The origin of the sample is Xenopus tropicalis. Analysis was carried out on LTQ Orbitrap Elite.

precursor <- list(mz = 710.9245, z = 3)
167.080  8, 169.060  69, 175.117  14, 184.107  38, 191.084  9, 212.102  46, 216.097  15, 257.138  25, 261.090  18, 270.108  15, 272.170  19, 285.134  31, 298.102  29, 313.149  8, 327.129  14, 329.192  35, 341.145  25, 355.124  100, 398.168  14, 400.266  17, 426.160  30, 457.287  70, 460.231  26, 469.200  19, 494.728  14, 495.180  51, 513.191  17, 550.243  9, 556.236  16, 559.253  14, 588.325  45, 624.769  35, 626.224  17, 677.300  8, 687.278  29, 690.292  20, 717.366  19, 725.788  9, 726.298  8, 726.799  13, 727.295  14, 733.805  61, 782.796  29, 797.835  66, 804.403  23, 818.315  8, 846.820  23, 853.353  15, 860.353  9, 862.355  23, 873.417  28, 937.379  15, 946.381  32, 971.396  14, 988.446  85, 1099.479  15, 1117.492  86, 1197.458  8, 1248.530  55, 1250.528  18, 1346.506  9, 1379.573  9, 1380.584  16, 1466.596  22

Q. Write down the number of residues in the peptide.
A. It contains 19 residues.

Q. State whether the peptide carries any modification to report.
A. Yes. To report: phosphorylation on S2 and phosphorylation on S12.

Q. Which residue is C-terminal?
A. Lysine (K)

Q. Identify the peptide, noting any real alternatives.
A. AS[Phospho]AEGASMMEDS[Phospho]SEMGPRK
Probability: 95%

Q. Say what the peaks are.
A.
- 400.266: y3
- 457.287: y4
- 588.325: y5
- 717.366: y6
- 804.403: y7
- 971.396: y8
- 1346.506: y11
- 782.796: y13^2
- 818.315: y14^2
- 846.820: y15^2
- 873.417: y8-H3PO4
- 988.446: y9-H3PO4
- 494.728: y9-H3PO4^2
- 1117.492: y10-H3PO4
- 1197.458: y10-H2O
- 559.253: y10-H3PO4^2
- 1248.530: y11-H3PO4
- 624.769: y11-H3PO4^2
- 1379.573: y12-H3PO4
- 690.292: y12-H3PO4^2
- 1466.596: y13-H3PO4
- 733.805: y13-H3PO4^2
- 797.835: y15-H3PO4^2
- 862.355: y16-H3PO4^2
- 212.102: b3-H3PO4
- 341.145: b4-H3PO4
- 398.168: b5-H3PO4
- 469.200: b6-H3PO4
- 556.236: b7-H3PO4
- 687.278: b8-H3PO4
- 216.097: internal GAS
- 261.090: internal ME

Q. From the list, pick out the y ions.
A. y3, y4, y5, y6, y7, y8, y11, y13, y14 and y15.

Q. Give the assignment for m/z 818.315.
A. The signal at m/z 818.315 corresponds to y14^2, namely the last 14 residues (ASMMEDSSEMGPRK), charge 2+.

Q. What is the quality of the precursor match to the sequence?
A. Calc. m/z 710.9242, error +0.5 ppm.